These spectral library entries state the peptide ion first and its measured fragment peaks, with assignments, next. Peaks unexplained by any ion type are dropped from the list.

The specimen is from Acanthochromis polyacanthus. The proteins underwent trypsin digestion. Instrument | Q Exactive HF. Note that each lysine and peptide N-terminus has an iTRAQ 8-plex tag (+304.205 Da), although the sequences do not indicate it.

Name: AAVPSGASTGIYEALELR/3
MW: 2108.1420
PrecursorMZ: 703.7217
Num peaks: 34
136.076 215 imm. Y
157.097 45 internal PS-CO
158.092 138 y1-NH3
159.076 18 internal AS
175.119 248 y1
185.092 43 internal PS
224.103 228 internal PSG-H2O
242.113 110 internal PSG
265.118 44 internal YE-CO
271.176 51 y2-NH3
288.203 287 y2
293.114 78 internal YE
305.211 76 tag ion
313.151 108 internal PSGA
364.152 65 internal YEA
376.248 213 b1
417.246 99 y3
419.293 55 a2
447.284 542 b2
518.355 113 a3
530.329 80 y4
546.353 999 b3
601.366 178 y5
730.414 206 y6
787.459 107 b6
858.494 85 b7
893.473 401 y7
927.518 32 b8-H2O
1006.552 64 y8
1063.578 195 y9
1103.595 73 b10
1164.630 40 y10
1165.631 44 y10 isotope
1251.661 53 y11
Chance of being right: 99%

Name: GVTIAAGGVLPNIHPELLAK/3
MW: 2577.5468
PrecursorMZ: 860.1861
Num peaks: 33
110.072 878 imm. H
157.097 71 internal GV
184.108 68 internal PN-CO
212.103 472 internal PN
227.102 145 internal PE
235.118 88 internal HP
251.148 62 internal IH
305.209 195 tag ion
325.187 270 internal LPN
340.187 81 internal PEL
362.230 270 b1
433.309 104 a2
451.316 456 y1
461.299 345 b2
462.245 130 internal PNIH
522.354 258 y2
544.337 86 b3-H2O
547.337 35 y7-H2O++
562.345 221 b3
635.436 109 y3
657.421 77 b4-H2O
675.434 201 b4
746.472 233 b5
748.513 133 y4
817.508 219 b6
874.517 101 b7
931.550 363 b8
974.616 999 y6
1030.619 454 b9
1111.675 115 y7
1143.700 489 b10
1354.788 96 b12
1435.846 145 y10
Chance of being right: 99%

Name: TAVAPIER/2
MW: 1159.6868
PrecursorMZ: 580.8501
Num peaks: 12
112.087 99 imm. R-NH3
158.092 97 y1-NH3
175.119 999 y1
305.211 252 tag ion
406.259 112 b1
477.293 136 b2
497.272 160 y4-NH3
514.297 169 y4
585.334 183 y5
647.401 170 b4
684.400 102 y6
755.442 332 y7
Chance of being right: 99%

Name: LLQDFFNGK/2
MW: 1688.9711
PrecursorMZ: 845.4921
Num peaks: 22
305.210 350 tag ion
357.172 24 internal LQD
390.297 215 a1
418.294 999 b1
451.314 162 y1
503.382 82 a2
508.338 239 y2
531.378 364 b2
622.379 140 y3
659.437 152 b3
769.444 112 y4
774.464 325 b4
893.540 38 a5
916.514 173 y5
921.527 117 b5
1031.546 81 y6
1068.592 39 b6
1142.553 26 y7-NH3
1159.615 37 y7
1182.642 41 b7
1239.644 36 b8
1272.678 117 y8
Chance of being right: 99%